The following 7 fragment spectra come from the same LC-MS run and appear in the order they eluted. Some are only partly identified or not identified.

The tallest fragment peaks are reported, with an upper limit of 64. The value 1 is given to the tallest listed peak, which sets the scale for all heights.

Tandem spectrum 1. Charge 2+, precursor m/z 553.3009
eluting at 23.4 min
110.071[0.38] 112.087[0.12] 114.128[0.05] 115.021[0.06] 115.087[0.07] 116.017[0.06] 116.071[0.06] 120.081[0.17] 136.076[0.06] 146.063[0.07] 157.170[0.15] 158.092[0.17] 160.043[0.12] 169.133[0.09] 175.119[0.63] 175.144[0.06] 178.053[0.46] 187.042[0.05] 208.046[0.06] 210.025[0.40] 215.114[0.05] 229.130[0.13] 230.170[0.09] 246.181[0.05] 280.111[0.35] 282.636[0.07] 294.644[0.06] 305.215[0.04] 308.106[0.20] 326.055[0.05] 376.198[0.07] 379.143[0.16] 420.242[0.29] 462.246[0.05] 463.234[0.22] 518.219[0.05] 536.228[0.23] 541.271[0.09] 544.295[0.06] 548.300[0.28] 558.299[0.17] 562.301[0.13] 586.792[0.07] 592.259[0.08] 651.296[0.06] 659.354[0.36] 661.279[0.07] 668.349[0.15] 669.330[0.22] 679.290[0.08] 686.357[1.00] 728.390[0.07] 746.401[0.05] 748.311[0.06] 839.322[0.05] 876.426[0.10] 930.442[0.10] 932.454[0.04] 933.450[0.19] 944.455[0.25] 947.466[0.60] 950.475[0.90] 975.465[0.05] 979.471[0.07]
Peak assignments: 175.119 is y1+ +R | 558.299 is y5+ | 686.357 is y6+ +Q | 420.242 is b1+ +(+304.21)-D | 548.300 is b2+ +Q | 746.401 is b4+ +PT | 158.092 is y1-NH3+ | 215.114 is y2-NH3+ | 541.271 is y5-NH3+ | 668.349 is y6-H2O+ | 669.330 is y6-NH3+ | 728.390 is b4-H2O+ | 544.295 is precursor-H2O++ | 112.087 is imm(R-NH3) | 305.215 is intact tag
Proposed peptide: (+304.21)-DQPTQGR
Confidence in the match: 0.90

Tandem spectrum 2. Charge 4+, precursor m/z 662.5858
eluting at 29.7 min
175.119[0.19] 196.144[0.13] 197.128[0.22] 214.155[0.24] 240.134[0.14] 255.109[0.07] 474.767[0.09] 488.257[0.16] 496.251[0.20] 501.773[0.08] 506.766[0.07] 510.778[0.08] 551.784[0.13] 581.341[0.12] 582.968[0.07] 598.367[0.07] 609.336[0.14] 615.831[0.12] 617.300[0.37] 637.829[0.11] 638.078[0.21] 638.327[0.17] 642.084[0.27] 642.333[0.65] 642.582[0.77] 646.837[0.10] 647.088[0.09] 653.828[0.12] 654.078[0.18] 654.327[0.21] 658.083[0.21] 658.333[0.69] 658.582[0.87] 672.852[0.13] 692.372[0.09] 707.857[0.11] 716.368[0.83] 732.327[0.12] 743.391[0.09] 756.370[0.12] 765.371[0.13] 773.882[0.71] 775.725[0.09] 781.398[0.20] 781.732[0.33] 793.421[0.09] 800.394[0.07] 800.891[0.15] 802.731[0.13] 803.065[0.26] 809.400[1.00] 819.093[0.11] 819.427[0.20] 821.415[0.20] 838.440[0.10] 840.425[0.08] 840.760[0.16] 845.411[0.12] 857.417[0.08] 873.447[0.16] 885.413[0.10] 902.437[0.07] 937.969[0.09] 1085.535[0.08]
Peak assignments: 175.119 is y1+ +R | 732.327 is y6+ | 845.411 is y7+ +L | 716.368 is b10++ | 707.857 is b10-NH3++ | 658.083 is precursor-NH3++++ | 658.333 is precursor-NH3++++ isotope | 658.582 is precursor-NH3++++ 2nd isotope
Proposed peptide: (+304.21)-VAM(+15.99)HNSDLSRLEQLGEENQR with an M+1 precursor
Confidence in the match: 0.60

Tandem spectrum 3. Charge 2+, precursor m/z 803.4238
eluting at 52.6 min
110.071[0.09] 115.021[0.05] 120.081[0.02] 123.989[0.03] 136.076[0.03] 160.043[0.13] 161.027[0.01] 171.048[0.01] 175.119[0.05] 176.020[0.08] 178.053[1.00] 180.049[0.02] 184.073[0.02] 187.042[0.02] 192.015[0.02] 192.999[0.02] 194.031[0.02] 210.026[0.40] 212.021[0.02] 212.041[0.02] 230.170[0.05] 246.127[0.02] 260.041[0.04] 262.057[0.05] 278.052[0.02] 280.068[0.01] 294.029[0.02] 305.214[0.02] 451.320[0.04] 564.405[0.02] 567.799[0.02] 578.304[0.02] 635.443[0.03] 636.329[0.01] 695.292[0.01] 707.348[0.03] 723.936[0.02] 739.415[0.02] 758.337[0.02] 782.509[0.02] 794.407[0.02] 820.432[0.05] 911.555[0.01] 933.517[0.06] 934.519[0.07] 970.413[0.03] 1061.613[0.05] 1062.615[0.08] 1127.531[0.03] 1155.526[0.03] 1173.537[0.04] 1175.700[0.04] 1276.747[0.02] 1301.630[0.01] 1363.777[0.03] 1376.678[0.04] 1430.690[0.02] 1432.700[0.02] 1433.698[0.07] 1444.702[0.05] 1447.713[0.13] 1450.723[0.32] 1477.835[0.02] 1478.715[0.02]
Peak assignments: 451.320 is y1+ +K(+304.21) | 564.405 is y2+ +L | 635.443 is y3+ +A | 782.509 is y4+ +F | 911.555 is y5+ +E | 695.292 is b5+ | 1155.526 is b9+ | 1127.531 is a9+ | 120.081 is imm(F) | 136.076 is imm(Y) | 305.214 is intact tag
Proposed peptide: YSC(+57.02)QREFALK(+304.21)
Confidence in the match: 0.80

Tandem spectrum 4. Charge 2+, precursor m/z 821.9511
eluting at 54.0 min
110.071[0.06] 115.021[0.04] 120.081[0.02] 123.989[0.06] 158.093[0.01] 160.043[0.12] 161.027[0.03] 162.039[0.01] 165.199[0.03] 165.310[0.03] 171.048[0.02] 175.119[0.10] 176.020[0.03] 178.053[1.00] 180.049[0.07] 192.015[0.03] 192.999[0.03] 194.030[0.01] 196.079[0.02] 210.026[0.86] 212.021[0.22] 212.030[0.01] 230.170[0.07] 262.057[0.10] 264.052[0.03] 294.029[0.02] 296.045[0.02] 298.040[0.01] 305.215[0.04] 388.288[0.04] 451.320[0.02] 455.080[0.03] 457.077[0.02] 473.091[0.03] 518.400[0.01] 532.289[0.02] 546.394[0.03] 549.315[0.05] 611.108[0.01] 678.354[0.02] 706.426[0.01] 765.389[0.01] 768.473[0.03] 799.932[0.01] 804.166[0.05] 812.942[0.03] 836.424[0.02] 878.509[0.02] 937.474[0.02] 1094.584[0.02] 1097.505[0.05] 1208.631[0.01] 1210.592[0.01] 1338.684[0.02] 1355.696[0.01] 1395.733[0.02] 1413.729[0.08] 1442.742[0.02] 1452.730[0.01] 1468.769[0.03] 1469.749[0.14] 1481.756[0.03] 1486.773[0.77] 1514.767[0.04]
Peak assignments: 175.119 is y1+ +R | 549.315 is y4+ +NFL | 678.354 is y5+ +E | 765.389 is y6+ +S | 836.424 is y7+ +A | 937.474 is y8+ +T | 1097.505 is y9+ +C(+57.02) | 1210.592 is y10+ +I | 546.394 is b2+ +K(+304.21)I | 706.426 is b3+ +C(+57.02) | 878.509 is b5+ +TA | 1094.584 is b7+ +SE | 1208.631 is b8+ +N | 1355.696 is b9+ +F | 1468.769 is b10+ +L | 158.093 is y1-NH3+ | 532.289 is y4-NH3+ | 518.400 is a2+ | 812.942 is precursor-H2O++ | 120.081 is imm(F) | 305.215 is intact tag
Proposed peptide: K(+304.21)IC(+57.02)TASENFLR
Confidence in the match: 0.70
Runners-up: (+304.21)-KIC(+57.02)TASENFLR (0.20)

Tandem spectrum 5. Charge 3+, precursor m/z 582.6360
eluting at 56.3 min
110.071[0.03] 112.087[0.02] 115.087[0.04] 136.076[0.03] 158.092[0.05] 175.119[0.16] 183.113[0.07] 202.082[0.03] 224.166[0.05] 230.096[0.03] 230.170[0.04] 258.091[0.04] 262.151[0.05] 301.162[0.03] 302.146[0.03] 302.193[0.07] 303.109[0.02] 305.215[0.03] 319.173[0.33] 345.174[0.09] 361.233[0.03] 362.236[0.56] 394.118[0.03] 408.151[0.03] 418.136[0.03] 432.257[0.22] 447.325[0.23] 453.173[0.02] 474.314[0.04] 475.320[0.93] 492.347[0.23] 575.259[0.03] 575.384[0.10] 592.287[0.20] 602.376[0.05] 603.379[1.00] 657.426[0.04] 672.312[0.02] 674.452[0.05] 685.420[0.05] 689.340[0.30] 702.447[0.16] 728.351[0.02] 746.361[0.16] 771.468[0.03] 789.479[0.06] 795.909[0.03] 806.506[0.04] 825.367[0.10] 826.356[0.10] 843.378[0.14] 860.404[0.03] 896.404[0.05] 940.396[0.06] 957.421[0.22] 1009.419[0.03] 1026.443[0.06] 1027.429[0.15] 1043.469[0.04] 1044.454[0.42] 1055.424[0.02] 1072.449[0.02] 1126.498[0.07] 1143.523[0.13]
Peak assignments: 175.119 is y1+ +R | 262.151 is y2+ +S | 319.173 is y3+ +G | 432.257 is y4+ +L | 592.287 is y5+ +C(+57.02) | 689.340 is y6+ +P | 345.174 is y6++ | 746.361 is y7+ +G | 843.378 is y8+ +N(-17.03) | 957.421 is y9+ +N | 1044.454 is y10+ +S | 1143.523 is y11+ +V | 362.236 is b1+ +(+304.21)-G | 475.320 is b2+ +I | 603.379 is b3+ +Q | 702.447 is b4+ +V | 789.479 is b5+ +S | 158.092 is y1-NH3+ | 301.162 is y3-H2O+ | 302.146 is y3-NH3+ | 575.259 is y5-NH3+ | 672.312 is y6-NH3+ | 728.351 is y7-H2O+ | 825.367 is y8-H2O+ | 826.356 is y8-NH3+ | 940.396 is y9-NH3+ | 1026.443 is y10-H2O+ | 1027.429 is y10-NH3+ | 1126.498 is y11-NH3+ | 685.420 is b4-NH3+ | 771.468 is b5-H2O+ | 447.325 is a2+ | 575.384 is a3+ | 674.452 is a4+ | 202.082 is int SN | 230.096 is int PC(+57.02)-CO | 258.091 is int PC(+57.02) | 112.087 is imm(R-NH3) | 305.215 is intact tag
Proposed peptide: (+304.21)-GIQVSNN(-17.03)GPC(+57.02)LGSR
Confidence in the match: 0.65
Runners-up: (+304.21)-GIQVSN(-17.03)NGPC(+57.02)LGSR (0.10)

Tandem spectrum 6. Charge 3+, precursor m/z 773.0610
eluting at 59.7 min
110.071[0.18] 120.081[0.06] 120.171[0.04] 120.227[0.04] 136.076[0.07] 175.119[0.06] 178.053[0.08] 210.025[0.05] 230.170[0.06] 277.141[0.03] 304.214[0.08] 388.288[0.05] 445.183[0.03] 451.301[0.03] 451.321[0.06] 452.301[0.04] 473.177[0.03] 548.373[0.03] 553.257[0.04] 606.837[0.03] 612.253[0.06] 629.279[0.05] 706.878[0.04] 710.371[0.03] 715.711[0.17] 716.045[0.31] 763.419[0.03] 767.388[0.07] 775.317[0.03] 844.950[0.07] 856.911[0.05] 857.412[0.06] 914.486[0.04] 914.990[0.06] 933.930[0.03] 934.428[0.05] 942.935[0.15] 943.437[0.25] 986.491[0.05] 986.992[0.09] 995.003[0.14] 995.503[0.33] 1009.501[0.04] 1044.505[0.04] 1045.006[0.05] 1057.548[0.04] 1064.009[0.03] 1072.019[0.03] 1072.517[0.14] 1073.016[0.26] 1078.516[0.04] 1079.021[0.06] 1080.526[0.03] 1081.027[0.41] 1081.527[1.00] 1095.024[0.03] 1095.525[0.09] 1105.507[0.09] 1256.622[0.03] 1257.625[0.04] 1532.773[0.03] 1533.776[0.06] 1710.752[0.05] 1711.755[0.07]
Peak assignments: 451.321 is y1+ +K(+304.21) | 304.214 is y2++ +R | 606.837 is y8++ | 706.878 is y10++ +AE | 763.419 is y11++ +L | 844.950 is y12++ +Y | 715.711 is y15+++ +YHR | 473.177 is b4+ | 629.279 is b5+ +R | 1105.507 is b9+ | 553.257 is b9++ | 1710.752 is b15+ | 933.930 is b16++ +R | 914.486 is y13-NH3++ | 612.253 is b5-NH3+ | 775.317 is b6-NH3+ | 445.183 is a4+ | 767.388 is precursor-NH3+++ | 110.071 is imm(H) | 120.081 is imm(F) | 136.076 is imm(Y) | 716.045 is y15+++ isotope | 914.990 is y13-NH3++ isotope | 934.428 is b16++ isotope | 1711.755 is b15+ isotope
Proposed peptide: GDYHRYLAEFATGNDRK(+304.21)
Confidence in the match: 0.90

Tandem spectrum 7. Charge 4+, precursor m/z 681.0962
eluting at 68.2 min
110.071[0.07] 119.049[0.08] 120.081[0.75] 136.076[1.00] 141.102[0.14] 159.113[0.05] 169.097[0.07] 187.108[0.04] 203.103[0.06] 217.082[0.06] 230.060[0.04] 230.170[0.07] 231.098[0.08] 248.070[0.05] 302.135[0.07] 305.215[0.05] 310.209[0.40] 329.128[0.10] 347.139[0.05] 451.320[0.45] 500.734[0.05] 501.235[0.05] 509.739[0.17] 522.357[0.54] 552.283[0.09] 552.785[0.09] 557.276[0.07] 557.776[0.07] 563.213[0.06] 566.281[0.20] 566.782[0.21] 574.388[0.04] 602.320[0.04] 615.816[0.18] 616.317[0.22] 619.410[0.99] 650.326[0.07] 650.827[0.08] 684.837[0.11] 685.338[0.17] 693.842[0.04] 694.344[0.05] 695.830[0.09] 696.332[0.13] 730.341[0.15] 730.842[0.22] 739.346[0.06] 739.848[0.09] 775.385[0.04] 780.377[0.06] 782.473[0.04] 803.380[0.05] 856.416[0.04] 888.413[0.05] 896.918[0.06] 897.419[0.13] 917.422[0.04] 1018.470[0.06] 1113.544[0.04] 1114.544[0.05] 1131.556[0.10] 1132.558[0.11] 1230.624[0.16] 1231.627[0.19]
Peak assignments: 451.320 is y1+ +K(+304.21) | 522.357 is y2+ +A | 619.410 is y3+ +P | 310.209 is y3++ | 782.473 is y4+ +Y | 231.098 is b2+ +TE | 302.135 is b3+ +A | 803.380 is b7+ | 917.422 is b8+ +N | 1018.470 is b9+ +T | 509.739 is b9++ | 1131.556 is b10+ +L | 566.281 is b10++ | 1230.624 is b11+ +V | 615.816 is b11++ | 695.830 is b12++ +C(+57.02) | 739.346 is b13++ +S | 896.918 is b16++ +VTD | 500.734 is b9-H2O++ | 1113.544 is b10-H2O+ | 557.276 is b10-H2O++ | 730.341 is b13-H2O++ | 888.413 is b16-NH3++ | 203.103 is a2+ | 775.385 is a7+ | 141.102 is int PA-CO | 159.113 is int SV-CO | 169.097 is int PA | 187.108 is int SV | 217.082 is int TD | 230.060 is int C(+57.02)S-H2O | 248.070 is int C(+57.02)S | 329.128 is int VC(+57.02)S-H2O | 347.139 is int VC(+57.02)S | 110.071 is imm(H) | 120.081 is imm(F) | 136.076 is imm(Y) | 305.215 is intact tag | 501.235 is b9-H2O++ isotope | 557.776 is b10-H2O++ isotope | 566.782 is b10++ isotope | 616.317 is b11++ isotope | 696.332 is b12++ isotope | 730.842 is b13-H2O++ isotope | 739.848 is b13++ isotope | 1114.544 is b10-H2O+ isotope | 1132.558 is b10+ isotope | 1231.627 is b11+ isotope
Proposed peptide: TEALNHHNTLVC(+57.02)SVTDFYPAK(+304.21)
Confidence in the match: 0.99

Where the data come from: The study's record names Acyrthosiphon pisum and Mus musculus. The study introduces SDC-ACE, an enrichment method for S-palmitoylated peptides based on their co-precipitation with sodium deoxycholate under acidic conditions. It is applied to mouse brain, to six mouse tissues compared by TMTpro labelling, and to brains of diabetic db/db mice versus wild type. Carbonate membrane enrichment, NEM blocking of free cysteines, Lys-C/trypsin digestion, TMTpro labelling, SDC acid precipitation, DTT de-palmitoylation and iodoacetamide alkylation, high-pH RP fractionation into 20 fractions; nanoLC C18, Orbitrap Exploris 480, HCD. Recorded for this sample: material: tissue membrane protein fraction (pooled TMT mix of six tissues); tmt channels: kidney, heart, brain, liver, brown adipose tissue, white adipose tissue (2 replicates each), tissue mixture; extract: SDC-ACE enriched de-palmitoylated peptides; method: TMTpro labelling, high pH RP fractionation, Orbitrap Exploris 480, HCD; fraction: high pH fraction 04. Digest: trypsin. Fragmentation used: HCD.